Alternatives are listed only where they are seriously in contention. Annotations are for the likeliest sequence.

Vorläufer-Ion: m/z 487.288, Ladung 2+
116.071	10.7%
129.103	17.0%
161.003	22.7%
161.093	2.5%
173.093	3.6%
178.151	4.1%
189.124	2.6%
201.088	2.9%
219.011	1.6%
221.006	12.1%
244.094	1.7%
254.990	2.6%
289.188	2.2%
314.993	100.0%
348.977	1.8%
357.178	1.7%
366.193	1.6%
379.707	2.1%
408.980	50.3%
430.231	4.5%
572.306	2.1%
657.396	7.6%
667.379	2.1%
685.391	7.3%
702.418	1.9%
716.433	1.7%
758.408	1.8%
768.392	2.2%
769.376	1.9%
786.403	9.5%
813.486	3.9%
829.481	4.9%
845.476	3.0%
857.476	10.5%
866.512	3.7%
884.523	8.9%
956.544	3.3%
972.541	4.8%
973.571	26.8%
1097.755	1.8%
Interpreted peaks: [(161.093, "y2"), (289.188, "y3"), (572.306, "b5"), (657.396, "a6"), (667.379, "b6-18"), (685.391, "b6"), (716.433, "y7"), (813.486, "b7"), (845.476, "y8"), (866.512, "b8-18"), (884.523, "b8"), (973.571, "prec")]
Top hit: KEQVSIKAA (good, 90%)
Modifications: none
Calculated mass: 972.5604 Da
From protein: Gamma-taxilin (TXLNG, Q9NUQ3)
Residues: 456-464
Taxon: Homo sapiens
Neutral mass: 972.561 Da
Order not shown by the fragments: Q3-S5

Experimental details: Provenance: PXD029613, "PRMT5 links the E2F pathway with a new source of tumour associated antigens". Origin (species): Homo sapiens. Experimental condition: strain: HCT116; material: colon cancer cells. The peptides were measured without protease digestion. Spectrometer: Orbitrap Fusion Lumos.